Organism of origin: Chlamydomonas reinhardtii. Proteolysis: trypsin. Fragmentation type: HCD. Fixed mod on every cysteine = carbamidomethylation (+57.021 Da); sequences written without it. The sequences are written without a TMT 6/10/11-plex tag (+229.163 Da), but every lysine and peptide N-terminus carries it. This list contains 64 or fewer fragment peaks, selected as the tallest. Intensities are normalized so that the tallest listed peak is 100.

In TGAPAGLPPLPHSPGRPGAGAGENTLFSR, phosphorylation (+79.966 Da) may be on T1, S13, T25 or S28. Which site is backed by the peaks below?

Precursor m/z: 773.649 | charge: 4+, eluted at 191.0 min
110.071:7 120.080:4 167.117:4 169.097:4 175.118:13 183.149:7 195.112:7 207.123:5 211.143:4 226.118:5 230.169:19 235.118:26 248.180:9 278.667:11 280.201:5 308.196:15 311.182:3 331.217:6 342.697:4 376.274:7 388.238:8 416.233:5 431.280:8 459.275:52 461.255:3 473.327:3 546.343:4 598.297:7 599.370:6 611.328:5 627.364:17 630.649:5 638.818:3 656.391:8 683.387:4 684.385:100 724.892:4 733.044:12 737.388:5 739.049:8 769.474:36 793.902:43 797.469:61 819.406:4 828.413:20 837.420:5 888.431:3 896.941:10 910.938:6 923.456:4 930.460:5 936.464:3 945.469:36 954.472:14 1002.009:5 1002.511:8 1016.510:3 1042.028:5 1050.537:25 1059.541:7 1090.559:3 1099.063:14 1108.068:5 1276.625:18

TGAPAGLPPLPHS[Phospho]PGRPGAGAGENTLFSR, modified at S13. The observation of b3 at 459.275, b6 at 684.385 and b7 at 797.469 is consistent with S13 and inconsistent with T1. Supporting ion data: y6 at 737.388, y16 2+ at 793.902 and y8 at 923.456. Fit: S13, not T25. S13 accounts for y6 at 737.388, y16 2+ at 793.902 and y13 at 1276.625, which S28 cannot do.

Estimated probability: 99%
Marked peaks:
110.07  H immonium
120.08  F immonium
167.12  int. PP-CO
169.10  int. AP
175.12  y1
183.15  int. LP-CO
195.11  int. PP
207.12  int. PH-CO
211.14  int. LP
226.12  int. GAP
230.17  intact tag
235.12  int. PH
308.20  int. LPP
311.18  int. PGR
331.22  b1
388.24  b2
431.28  a3
459.28  b3
599.37  a5
627.36  b5
638.82  y13 2+
656.39  a6
684.39  b6
737.39  y6
769.47  a7
793.90  y16 2+
797.47  b7
828.41  y17-H3PO4 2+
896.94  y18-H3PO4 2+
923.46  y8
945.47  y19-H3PO4 2+
1002.01  y20-H3PO4 2+
1002.51  y20-H3PO4 2+ isotope
1050.54  y21-H3PO4 2+
1099.06  y22-H3PO4 2+
1276.63  y13